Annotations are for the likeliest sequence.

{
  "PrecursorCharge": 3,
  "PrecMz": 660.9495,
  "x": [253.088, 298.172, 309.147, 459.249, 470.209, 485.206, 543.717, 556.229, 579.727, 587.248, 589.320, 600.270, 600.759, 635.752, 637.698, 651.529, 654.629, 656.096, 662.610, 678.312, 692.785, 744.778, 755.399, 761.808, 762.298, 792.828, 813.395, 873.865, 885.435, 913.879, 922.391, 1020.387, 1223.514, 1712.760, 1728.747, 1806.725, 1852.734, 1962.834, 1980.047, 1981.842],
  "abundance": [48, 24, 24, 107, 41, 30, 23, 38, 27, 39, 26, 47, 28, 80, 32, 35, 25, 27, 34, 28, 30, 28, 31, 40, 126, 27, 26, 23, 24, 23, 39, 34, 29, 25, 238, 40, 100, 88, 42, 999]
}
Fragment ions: 459.249 [y5] | 1020.387 [y10] | 1728.747 [y16] | 922.391 [y17^2 +D] | 253.088 [b2 +HD] | 678.312 [b6] | 761.808 [b13^2] | 913.879 [y17-NH3^2]
Potential peptides: {"HDPSLQPWSASYDPGSAK with a calcium ion in place of two protons (+37.947 Da); the site is not settled": "40%", "other": "60%"}

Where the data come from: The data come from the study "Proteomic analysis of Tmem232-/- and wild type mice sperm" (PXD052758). The sample was obtained from Mus musculus. Recorded for this sample: material: sperm from caudal epididymis; time: 8 weeks old; multiplexed genotypes: Tmem232 knockout and wild type. Protein cleavage by trypsin. Source instrument: timsTOF Pro. Peaks come from MaxQuant's processed lists, in which most multiply charged fragments are given as 1+.